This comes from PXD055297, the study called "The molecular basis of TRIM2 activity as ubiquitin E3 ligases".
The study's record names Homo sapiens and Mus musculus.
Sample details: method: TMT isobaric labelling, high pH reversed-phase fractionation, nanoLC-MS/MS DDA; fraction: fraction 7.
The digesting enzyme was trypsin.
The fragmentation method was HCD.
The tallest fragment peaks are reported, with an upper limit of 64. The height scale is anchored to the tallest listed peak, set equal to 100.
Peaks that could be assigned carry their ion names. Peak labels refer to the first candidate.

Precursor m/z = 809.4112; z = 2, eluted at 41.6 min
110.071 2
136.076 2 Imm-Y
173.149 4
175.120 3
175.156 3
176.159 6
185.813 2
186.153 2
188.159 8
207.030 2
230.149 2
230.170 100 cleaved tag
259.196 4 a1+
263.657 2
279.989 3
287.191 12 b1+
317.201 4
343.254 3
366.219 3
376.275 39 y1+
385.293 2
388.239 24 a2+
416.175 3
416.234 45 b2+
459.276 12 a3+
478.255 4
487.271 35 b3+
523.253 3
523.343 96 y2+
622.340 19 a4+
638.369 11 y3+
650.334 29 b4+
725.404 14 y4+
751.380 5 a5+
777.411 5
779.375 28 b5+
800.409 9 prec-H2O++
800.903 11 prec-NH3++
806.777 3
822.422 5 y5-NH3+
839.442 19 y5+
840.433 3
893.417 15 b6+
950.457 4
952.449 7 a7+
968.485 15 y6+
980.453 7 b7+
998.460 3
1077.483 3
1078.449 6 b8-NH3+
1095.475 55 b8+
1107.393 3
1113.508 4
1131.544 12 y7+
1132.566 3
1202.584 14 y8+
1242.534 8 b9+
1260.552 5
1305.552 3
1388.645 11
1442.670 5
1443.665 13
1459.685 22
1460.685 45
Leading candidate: (+229.16)-GEAYENSDFK(+229.16)
Est. probability: 99%
PTMs: a TMT 6/10/11-plex tag on the N-terminus and a TMT 6/10/11-plex tag on K10; Chemical formula: C66[13C]8H110N14[15N]2O24; Monoisotopic mass: 1616.8088 Da; Share of listed intensity explained: 77%; Cleavages seen: 9 of 9; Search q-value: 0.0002; From protein: G-protein coupled receptor-associated sorting protein 1 (Gprasp1, Q5U4C1); Position in protein: 181-190; Protein's organism: Mus musculus